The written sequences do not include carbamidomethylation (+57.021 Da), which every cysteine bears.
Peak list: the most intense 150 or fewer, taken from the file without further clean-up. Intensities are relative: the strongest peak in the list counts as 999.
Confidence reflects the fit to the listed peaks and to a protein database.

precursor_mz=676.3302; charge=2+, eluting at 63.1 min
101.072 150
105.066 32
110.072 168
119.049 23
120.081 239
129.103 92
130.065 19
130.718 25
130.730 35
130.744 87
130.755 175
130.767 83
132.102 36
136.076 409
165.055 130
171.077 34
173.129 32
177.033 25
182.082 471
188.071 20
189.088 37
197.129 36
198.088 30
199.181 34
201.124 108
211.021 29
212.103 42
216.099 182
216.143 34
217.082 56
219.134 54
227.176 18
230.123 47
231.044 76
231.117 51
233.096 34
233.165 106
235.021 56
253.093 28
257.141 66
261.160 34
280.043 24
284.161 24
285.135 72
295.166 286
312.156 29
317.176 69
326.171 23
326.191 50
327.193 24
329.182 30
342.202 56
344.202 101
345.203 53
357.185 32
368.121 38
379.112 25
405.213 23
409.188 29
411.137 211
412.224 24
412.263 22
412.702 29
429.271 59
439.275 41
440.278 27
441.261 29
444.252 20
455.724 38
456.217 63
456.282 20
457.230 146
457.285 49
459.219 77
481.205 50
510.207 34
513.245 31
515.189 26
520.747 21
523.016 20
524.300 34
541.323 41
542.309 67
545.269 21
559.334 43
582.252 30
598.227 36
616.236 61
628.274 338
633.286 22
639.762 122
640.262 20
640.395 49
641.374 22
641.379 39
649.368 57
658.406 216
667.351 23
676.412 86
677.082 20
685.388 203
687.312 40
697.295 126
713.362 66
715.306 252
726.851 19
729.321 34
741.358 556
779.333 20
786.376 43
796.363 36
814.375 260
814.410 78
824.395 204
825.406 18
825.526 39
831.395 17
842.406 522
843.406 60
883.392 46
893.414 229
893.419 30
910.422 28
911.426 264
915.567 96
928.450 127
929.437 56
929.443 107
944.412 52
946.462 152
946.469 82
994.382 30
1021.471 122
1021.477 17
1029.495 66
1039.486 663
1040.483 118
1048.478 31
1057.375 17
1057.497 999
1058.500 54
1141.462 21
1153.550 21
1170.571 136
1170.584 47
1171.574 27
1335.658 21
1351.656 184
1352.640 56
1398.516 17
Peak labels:
182.082 y1 +Y
295.166 y2 +L
261.160 b2 +FI
513.245 b4 +DH
628.274 b5 +D
741.358 b6 +I
842.406 b7 +T
929.437 b8 +S
1057.497 b9 +Q
1170.584 b10 +L
405.213 y3-H2O
824.395 b7-H2O
412.702 b7-H2O++
911.426 b8-H2O
456.217 b8-H2O++
1039.486 b9-H2O
1153.550 b10-NH3
233.165 a2
713.362 a6
814.410 a7
1029.495 a9
1351.656 precursor
171.077 internal TS-H2O
189.088 internal TS
198.088 internal SQ-H2O
216.099 internal SQ
253.093 internal DH
329.182 internal SQL
368.121 internal DHD
481.205 internal IDHD
101.072 imm(Q)
110.072 imm(H)
120.081 imm(F)
136.076 imm(Y)
825.406 b7-H2O M+1
843.406 b7 M+1
1040.483 b9-H2O M+1
1058.500 b9 M+1
Putative IDs: {"FIDHDITSQLY": "99%"}
Modified residues: none
Molecular formula: C62H90N14O20
Theoretical neutral mass: 1350.6456 Da
Precursor mass error: +0.2 ppm
Bonds covered: 8 of 10
From protein: TBC1 domain family member 31 (TBC1D31, Q96DN5)
Location: 560-570
Residues the ladder does not order: F1-I2, D3-H4

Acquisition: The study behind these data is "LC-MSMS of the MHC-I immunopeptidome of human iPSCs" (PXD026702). Organism: Homo sapiens. The study profiles MHC class I-presented peptides of human induced pluripotent stem cells to find pluripotency-associated peptides that could serve as shared tumor-specific antigens. Three iPSC lines were analysed either untreated or after interferon gamma treatment to raise MHC-I levels, each in two technical injections. There was no protease digestion in this experiment. The spectra were recorded on Q Exactive HF.